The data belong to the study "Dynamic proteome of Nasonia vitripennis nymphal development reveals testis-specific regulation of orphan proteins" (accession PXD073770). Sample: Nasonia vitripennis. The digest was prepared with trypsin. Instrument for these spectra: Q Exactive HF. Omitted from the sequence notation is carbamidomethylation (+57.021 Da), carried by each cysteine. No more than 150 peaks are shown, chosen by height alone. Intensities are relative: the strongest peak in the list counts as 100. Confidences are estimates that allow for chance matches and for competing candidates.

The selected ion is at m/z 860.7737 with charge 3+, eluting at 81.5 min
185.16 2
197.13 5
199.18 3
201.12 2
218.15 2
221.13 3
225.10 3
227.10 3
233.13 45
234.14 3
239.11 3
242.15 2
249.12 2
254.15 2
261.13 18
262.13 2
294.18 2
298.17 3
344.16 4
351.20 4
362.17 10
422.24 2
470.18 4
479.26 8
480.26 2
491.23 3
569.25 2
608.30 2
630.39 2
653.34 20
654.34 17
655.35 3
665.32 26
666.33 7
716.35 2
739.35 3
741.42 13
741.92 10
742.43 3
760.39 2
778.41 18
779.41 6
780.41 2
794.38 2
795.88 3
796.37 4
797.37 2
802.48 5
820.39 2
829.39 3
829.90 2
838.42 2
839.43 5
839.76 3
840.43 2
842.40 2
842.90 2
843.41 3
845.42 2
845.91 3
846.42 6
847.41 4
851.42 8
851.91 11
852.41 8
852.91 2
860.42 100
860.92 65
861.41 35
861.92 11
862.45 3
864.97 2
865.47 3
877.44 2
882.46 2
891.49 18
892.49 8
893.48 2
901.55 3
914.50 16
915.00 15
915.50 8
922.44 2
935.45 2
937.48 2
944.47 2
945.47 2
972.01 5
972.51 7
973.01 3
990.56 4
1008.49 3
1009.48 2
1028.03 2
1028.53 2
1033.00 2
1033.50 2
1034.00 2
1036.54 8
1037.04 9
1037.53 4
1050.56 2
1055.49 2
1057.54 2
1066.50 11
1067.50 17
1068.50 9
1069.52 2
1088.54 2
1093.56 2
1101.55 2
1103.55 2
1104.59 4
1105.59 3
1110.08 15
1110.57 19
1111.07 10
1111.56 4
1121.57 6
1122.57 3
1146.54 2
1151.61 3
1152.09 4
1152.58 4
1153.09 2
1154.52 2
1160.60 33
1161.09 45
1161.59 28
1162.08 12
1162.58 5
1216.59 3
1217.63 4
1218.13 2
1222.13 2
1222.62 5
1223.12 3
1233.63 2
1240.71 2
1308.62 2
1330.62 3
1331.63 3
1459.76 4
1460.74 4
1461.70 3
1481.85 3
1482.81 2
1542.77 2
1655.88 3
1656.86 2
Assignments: y2 at 294.18 | y3 at 351.20 | y4 at 422.24 | y5 at 479.26 | y6 at 608.30 | y7 at 665.32 | y8 at 778.41 | y9 at 891.49 | y10 at 990.56 | y11 at 1104.59 | y12 at 1233.63 | y14 at 1459.76 | y16²⁺ at 864.97 | y17²⁺ at 914.50 | y18²⁺ at 972.01 | y19²⁺ at 1036.54 | y20²⁺ at 1110.08 | y21²⁺ at 1160.60 | b2 at 261.13 | b3 at 362.17 | b8 at 1008.49 | b9 at 1121.57 | b13²⁺ at 795.88 | b14²⁺ at 845.42 | y8-H2O at 760.39 | y20-NH3²⁺ at 1101.55 | y21-H2O²⁺ at 1151.61 | y21-NH3²⁺ at 1152.09 | b2-CH4SO at 197.13 | b3-CH4SO at 298.17 | b3-H2O at 344.16 | b4-H2O at 491.23 | b9-H2O at 1103.55 | b11-NH3 at 1330.62 | a2 at 233.13 | parent-CH4SO³⁺ at 839.43 | int(TF-CO) at 221.13 | int(PE) at 227.10 | int(TF) at 249.12 | int(PEENV) at 569.25 | a2 13C at 234.14 | b2 13C at 262.13 | y7 13C at 666.33 | y8 13C at 779.41 | y8 13C2 at 780.41 | y16²⁺ 13C at 865.47 | y9 13C at 892.49 | y17²⁺ 13C at 915.00 | y17²⁺ 13C2 at 915.50 | y18²⁺ 13C at 972.51 | y18²⁺ 13C2 at 973.01 | b8 13C at 1009.48 | y19²⁺ 13C at 1037.04 | y20²⁺ 13C at 1110.57 | y20²⁺ 13C2 at 1111.07 | y20²⁺ 13C3 at 1111.56 | b9 13C at 1122.57 | y21²⁺ 13C at 1161.09 | y21²⁺ 13C2 at 1161.59 | y21²⁺ 13C3 at 1162.08 | b11-NH3 13C at 1331.63
Putative peptide: M(+15.99)ITFEDVRIPEENVLIGEGAGFK
Est. probability: 99%
Competing matches: nothing close
Modifications: oxidation on M1
Elemental formula: C115H182N28O37S
Backbone bonds with an ion: 19 of 22
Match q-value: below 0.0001
Protein: Medium-chain specific acyl-CoA dehydrogenase, mitochondrial (100114108, A0A7M7QWU1)
Residues: 239-261
Taxon: Nasonia vitripennis
Observed mass: 2579.299 Da
Order taken from the database: M1-I2, P10-E11, F22-K23